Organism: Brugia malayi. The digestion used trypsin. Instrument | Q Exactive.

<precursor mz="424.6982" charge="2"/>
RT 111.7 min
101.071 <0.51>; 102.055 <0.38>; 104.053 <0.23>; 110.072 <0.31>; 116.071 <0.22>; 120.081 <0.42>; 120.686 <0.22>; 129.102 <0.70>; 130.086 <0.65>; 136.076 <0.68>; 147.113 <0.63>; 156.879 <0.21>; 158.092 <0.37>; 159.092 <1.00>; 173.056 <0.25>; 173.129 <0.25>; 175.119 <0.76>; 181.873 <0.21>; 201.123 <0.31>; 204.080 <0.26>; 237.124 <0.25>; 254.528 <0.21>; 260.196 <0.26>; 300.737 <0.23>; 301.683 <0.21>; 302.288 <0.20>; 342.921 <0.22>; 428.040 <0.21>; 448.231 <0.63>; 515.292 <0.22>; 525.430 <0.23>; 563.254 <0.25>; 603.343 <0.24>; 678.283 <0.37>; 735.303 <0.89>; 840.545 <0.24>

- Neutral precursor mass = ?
  Evaluating 2 × (m/z − 1.00728) gives 847.382 Da.

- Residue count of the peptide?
  7 residues long.

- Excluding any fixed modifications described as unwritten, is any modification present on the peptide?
  Negative.

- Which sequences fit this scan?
  IGDDWSR
How sure: 98%
Lower-ranked matches: none

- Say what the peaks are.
  y1 175.119; y3 448.231; y4 563.254; y5 678.283; y6 735.303; y1-NH3 158.092; immonium W 159.092